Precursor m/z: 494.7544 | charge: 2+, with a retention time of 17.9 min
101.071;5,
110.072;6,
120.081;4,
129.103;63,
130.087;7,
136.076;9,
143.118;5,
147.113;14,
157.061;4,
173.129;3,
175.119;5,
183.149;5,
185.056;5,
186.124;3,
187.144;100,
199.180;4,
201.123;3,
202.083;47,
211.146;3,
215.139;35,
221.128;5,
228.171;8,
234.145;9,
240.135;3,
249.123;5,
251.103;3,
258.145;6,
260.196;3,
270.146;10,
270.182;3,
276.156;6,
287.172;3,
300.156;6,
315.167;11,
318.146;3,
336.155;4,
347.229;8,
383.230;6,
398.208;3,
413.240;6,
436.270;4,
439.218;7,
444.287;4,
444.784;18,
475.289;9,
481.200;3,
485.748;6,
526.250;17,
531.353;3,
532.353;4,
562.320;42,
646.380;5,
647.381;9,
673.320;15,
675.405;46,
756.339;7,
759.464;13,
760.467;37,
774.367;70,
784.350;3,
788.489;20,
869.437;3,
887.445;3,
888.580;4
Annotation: {"y1": 147.113, "y2": 276.156, "y3": 439.218, "y4": 526.250, "y5": 673.320, "y6": 774.367, "y7": 887.445, "b2": 215.139, "y1-H2O": 129.103, "y1-NH3": 130.087, "y2-H2O": 258.145, "y7-H2O": 869.437, "a2": 187.144, "p-H2O^2+": 485.748, "int. TFS-H2O": 318.146, "int. TFS": 336.155, "imm. F": 120.081, "imm. Y": 136.076}
Best candidate: TLTFSYEK (secure, 99%)
Molecular formula: C46H69N9O15
Monoisotopic mass: 987.4913 Da
Mass error: +3.0 ppm
Matched intensity: 47%
Backbone bonds with an ion: 7 of 7
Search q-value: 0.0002
Source protein: DUF2960 domain-containing protein (VC_1531, Q9KRV3)
Residues: 15-22
Observed mass: 987.494 Da
Further peaks fit a co-eluting peptide: VKLDALISK, 2+, precursor 493.82. Ions: b2 228.171, y2 234.145, y3 347.229, y5 531.353, y6 646.380, y7 759.464

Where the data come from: Sample origin: Vibrio cholerae O1 biovar El Tor str. N16961. Experimental condition: strain: N16961; material: membrane fraction; fraction: gel band 10. Digestion: trypsin. Spectrometer: Orbitrap Fusion Lumos.